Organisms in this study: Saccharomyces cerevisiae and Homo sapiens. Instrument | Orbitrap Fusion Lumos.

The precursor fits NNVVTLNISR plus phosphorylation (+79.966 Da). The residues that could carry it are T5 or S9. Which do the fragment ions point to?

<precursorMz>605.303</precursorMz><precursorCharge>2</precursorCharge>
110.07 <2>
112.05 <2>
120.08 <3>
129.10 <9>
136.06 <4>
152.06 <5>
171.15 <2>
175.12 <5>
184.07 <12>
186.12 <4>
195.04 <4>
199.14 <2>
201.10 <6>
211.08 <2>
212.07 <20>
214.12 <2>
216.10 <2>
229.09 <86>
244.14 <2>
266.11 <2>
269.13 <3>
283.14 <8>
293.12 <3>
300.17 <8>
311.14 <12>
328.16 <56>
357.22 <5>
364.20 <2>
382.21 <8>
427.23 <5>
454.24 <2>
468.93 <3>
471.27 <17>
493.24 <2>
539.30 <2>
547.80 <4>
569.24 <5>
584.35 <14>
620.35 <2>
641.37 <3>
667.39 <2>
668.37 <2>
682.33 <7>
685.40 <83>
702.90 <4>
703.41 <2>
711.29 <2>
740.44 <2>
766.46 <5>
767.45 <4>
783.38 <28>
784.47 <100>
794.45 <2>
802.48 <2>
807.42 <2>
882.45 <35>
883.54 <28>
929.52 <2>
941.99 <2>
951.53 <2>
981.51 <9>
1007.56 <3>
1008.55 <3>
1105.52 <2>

Looking at y4 at 569.24 and y5 at 682.33, the match is with S9, not with T5. The modified site is S9, giving NNVVTLNIS[+79.9663]R.

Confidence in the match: 0.99
Fragment assignments: int(VV-CO) = 171.15; y1 = 175.12; int(NV-CO) = 186.12; int(VV) = 199.14; a2 = 201.10; b2-H2O = 211.08; b2-NH3 = 212.07; int(NV) = 214.12; b2 = 229.09; y2-H3PO4 = 244.14; a3 = 300.17; b3-NH3 = 311.14; b3 = 328.16; y3-H3PO4 = 357.22; b4 = 427.23; y4-H3PO4 = 471.27; y4 = 569.24; y5-H3PO4 = 584.35; y5 = 682.33; y6-H3PO4 = 685.40; y6 = 783.38; y7-H3PO4 = 784.47; y7 = 882.45; y8-H3PO4 = 883.54; y8 = 981.51